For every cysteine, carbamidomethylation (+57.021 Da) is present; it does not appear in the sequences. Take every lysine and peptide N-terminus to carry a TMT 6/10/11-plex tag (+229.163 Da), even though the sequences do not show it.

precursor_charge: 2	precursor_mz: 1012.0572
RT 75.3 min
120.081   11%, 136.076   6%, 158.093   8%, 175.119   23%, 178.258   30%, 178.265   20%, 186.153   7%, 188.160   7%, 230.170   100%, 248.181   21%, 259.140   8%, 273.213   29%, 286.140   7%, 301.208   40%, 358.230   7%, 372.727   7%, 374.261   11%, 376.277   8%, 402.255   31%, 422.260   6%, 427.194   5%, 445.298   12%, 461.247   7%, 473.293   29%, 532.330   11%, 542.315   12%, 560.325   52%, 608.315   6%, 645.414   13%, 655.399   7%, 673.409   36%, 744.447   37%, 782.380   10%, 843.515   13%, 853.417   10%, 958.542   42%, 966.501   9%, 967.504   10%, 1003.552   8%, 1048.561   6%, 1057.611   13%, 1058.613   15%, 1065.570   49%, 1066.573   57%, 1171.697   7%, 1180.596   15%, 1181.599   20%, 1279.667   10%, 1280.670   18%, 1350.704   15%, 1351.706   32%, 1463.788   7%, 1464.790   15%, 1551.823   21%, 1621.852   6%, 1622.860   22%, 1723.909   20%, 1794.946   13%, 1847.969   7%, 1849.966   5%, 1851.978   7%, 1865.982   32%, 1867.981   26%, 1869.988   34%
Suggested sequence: ATASLAVDVIASSFGQTR (99%)
Modifications: only the fixed ones; Formula: C85[13C]4H148N23[15N]O29; Error: +2.5 ppm; Intensity explained: 67%; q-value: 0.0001; Precursor neutral mass: 2022.100 Da; Stretches of unproven order: G15-T17
Ion assignments: 120.081 -> immonium F | 158.093 -> y1-17 | 175.119 -> y1 | 230.170 -> intact tag | 259.140 -> y2-17 | 273.213 -> a1 | 286.140 -> internal AVD | 301.208 -> b1 | 374.261 -> a2 | 402.255 -> b2 | 445.298 -> a3 | 461.247 -> y4 | 473.293 -> b3 | 532.330 -> a4 | 542.315 -> b4-18 | 560.325 -> b4 | 608.315 -> y5 | 645.414 -> a5 | 655.399 -> b5-18 | 673.409 -> b5 | 744.447 -> b6 | 782.380 -> y7 | 843.515 -> b7 | 853.417 -> y8 | 958.542 -> b8 | 966.501 -> y9 | 967.504 -> y9+i | 1003.552 -> prec-17^2 | 1057.611 -> b9 | 1058.613 -> b9+i | 1065.570 -> y10 | 1066.573 -> y10+i | 1180.596 -> y11 | 1181.599 -> y11+i | 1279.667 -> y12 | 1350.704 -> y13 | 1463.788 -> y14 | 1621.852 -> y16

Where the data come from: Sample source (organism): Cricetulus griseus. Conditions of this sample: tmt channels: CHO-K1-IgG cells, CHL-YN-IgG cells, lung tissue (triplicates); fraction: 24. The digest was prepared with trypsin. Recorded with HCD fragmentation (instrument: Orbitrap Fusion Lumos).